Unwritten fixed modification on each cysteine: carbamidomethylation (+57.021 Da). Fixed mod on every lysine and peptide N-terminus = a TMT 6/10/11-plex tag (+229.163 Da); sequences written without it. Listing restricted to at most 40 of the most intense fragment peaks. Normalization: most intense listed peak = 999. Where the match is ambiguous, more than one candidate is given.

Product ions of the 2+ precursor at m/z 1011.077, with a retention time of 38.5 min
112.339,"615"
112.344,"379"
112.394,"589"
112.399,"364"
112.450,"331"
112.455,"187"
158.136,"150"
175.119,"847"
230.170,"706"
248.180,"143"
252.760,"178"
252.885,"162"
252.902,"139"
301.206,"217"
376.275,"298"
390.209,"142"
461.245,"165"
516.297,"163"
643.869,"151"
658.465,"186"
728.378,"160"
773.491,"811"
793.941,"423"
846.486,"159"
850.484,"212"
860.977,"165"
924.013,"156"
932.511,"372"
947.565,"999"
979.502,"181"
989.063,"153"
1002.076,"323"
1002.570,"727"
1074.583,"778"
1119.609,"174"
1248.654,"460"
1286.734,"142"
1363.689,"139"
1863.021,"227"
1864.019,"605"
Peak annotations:
y8+ 947.565
y1+ 175.119
b3+ 773.491
b6+ 1074.583
precursor-NH3++ 1002.570
intact tag 230.170
y11+ 1248.654
b11++ 793.941
precursor-H2O++ 1002.076
b1+ 301.206
b12++ 850.484
b2+ 658.465
y10+ 1119.609
y13++ 860.977
b13++ 924.013
b8++ 643.869
b8+ 1286.734
y12+ 1363.689
Candidate sequences:
1. AKDEGDIVTAQLFR	near certain
Modifications: only the fixed ones | Formula: C84[13C]8H151N21[15N]2O27 | Theoretical neutral mass: 2020.1359 Da | Intensity explained: 57% | Cleavages seen: 9 of 13 | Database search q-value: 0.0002 | Protein match: Bacterioferritin (DQK91_04480, A0A6P1ZNE3) | Position in protein: 111-124 | Taxon: Oceanidesulfovibrio marinus | Order not fixed by the main ion series: G5-D6, I7-V8, T9-Q11

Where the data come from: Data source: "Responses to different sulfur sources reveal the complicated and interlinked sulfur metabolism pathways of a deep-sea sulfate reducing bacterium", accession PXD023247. Sample species: Oceanidesulfovibrio marinus. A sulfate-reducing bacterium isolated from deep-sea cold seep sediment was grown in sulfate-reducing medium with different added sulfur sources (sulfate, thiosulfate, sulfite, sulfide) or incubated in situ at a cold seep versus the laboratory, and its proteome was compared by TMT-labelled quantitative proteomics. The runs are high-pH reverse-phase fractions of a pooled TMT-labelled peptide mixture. Sample conditions: run type: fraction series; strain: CS1; material: cells. The peptides result from digestion with trypsin. Which instrument and fragmentation? Q Exactive Plus and HCD.